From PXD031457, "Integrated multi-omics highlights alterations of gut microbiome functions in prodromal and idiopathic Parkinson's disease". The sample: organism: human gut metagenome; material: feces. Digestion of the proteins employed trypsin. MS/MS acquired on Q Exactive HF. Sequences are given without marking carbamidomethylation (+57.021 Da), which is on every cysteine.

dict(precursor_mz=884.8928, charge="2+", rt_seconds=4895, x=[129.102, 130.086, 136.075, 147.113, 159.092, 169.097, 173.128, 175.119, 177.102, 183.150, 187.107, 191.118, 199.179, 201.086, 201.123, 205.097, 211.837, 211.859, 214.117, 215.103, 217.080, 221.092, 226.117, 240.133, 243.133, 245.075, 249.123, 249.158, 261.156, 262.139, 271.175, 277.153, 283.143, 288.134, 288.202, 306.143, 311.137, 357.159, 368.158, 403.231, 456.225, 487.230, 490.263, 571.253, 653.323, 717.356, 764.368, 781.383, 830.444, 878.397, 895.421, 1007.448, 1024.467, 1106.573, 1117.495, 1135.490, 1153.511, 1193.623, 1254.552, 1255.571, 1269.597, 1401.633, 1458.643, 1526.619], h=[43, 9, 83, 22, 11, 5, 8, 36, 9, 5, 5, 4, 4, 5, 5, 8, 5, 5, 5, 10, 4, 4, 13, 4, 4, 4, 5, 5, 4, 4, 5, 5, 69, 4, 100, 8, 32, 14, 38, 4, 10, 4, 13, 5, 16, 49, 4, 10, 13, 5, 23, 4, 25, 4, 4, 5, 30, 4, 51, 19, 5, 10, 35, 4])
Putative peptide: FYGFTEENQYSDLR
Confidence: very high, 99%
Alternatives: n/a
Modified residues: none
Elemental formula: C80H109N19O27
Theoretical neutral mass: 1767.7740 Da
Share of listed intensity explained: 66%
Bond coverage: 12 of 13
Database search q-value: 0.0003
Stretches of unproven order: F1-Y2
Identified fragments:
m/z 175.12: y1
m/z 288.20: y2
m/z 403.23: y3
m/z 490.26: y4
m/z 653.32: y5
m/z 781.38: y6
m/z 895.42: y7
m/z 1024.47: y8
m/z 1153.51: y9
m/z 1254.55: y10
m/z 1401.63: y11
m/z 1458.64: y12
m/z 311.14: b2
m/z 368.16: b3
m/z 271.18: y2-NH3
m/z 764.37: y6-NH3
m/z 878.40: y7-NH3
m/z 1007.45: y8-NH3
m/z 1135.49: y9-H2O
m/z 283.14: a2
m/z 177.10: GF-CO internal
m/z 205.10: GF internal
m/z 221.09: YG internal
m/z 249.12: FT internal
m/z 288.13: GFT-H2O internal
m/z 306.14: GFT internal
m/z 136.08: imm(Y)